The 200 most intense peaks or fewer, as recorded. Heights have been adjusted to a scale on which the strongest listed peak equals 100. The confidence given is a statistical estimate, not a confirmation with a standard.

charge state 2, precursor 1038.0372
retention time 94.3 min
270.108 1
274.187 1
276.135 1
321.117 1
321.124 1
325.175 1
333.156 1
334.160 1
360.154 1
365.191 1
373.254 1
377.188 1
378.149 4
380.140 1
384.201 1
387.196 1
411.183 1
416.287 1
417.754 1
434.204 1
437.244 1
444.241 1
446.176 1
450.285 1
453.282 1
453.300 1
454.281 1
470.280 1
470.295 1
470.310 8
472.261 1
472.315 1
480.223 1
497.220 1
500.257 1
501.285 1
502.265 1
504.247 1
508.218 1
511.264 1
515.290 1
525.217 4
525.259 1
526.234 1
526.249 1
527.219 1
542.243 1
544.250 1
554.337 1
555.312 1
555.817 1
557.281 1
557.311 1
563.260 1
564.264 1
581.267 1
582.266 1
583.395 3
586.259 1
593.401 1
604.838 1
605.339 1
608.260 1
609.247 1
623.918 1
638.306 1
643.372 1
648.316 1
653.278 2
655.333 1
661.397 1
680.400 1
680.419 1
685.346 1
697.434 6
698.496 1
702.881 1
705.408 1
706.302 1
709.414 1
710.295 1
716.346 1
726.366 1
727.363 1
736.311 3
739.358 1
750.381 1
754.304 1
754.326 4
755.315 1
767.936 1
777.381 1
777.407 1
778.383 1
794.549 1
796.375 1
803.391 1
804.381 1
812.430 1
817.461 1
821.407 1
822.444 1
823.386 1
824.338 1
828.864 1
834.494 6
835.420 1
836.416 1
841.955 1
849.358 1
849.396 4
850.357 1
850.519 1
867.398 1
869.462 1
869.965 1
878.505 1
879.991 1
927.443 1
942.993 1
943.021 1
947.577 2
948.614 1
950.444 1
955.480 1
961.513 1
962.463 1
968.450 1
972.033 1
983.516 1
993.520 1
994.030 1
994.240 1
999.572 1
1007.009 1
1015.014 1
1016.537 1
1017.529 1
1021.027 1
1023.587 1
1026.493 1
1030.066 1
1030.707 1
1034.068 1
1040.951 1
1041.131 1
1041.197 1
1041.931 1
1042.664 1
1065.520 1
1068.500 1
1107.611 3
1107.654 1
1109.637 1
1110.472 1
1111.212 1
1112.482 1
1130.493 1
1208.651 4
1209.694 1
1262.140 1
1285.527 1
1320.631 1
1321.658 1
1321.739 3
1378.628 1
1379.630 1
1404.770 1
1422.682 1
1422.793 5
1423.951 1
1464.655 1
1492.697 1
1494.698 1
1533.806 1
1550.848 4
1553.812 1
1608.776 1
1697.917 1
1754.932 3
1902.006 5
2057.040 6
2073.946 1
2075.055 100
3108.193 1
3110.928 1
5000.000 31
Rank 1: [+42.0106]-MFGFQTLTC[+57.0215]LHNIPVVR - near certain
Modifications: acetylation on the N-terminus and carbamidomethylation on C9
Elemental formula: C94H147N25O24S2
Theoretical neutral mass: 2074.0492 Da
Matched intensity: 71%
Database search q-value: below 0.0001
Observed mass: 2074.060 Da
Ion assignments: 2075.06 precursor | 470.31 y4 | 697.43 y6 | 834.49 y7 | 1902.01 y16 | 1422.79 y12 | 849.40 b7-H2O | 1550.85 y13 | 754.33 b6 | 525.22 b4 | 1208.65 y10 | 378.15 b3 | 1754.93 y15 | 1107.61 y9 | 736.31 b6-H2O | 1321.74 y11 | 583.40 y5 | 653.28 b5 | 947.58 y8 | 968.45 b8 | 1697.92 y14 | 321.12 b2 | 867.40 b7 | 1378.63 b11 | 1533.81 y13-NH3 | 950.44 b8-H2O | 1379.63 b11 iso1 | 480.22 internal FGFQ | 453.28 y4-NH3 | 869.46 y15-NH3^2+ | 604.84 y10^2+ | 942.99 y16-NH3^2+ | 605.34 y10^2+ iso1 | 333.16 internal GFQ | 373.25 y3 | 434.20 internal GFQT | 869.97 y15-NH3^2+ iso1 | 497.22 a4 | 454.28 y4-NH3 iso1 | 817.46 y7-NH3 | 365.19 internal LHN | 680.40 y6-NH3 | 1110.47 b9-H2O | 803.39 b13^2+ | 274.19 y2 | 411.18 internal C[+57.0215]LH | 1404.77 y12-H2O

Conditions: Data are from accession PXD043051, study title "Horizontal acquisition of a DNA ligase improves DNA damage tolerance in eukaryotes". The sample was obtained from Adineta vaga. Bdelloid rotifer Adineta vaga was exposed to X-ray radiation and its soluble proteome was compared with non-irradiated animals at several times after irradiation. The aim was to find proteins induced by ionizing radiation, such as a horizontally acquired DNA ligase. Sample details: material: whole animal soluble protein extract. Proteins were proteolysed with trypsin. The mass spectrometer used for acquisition was timsTOF Pro.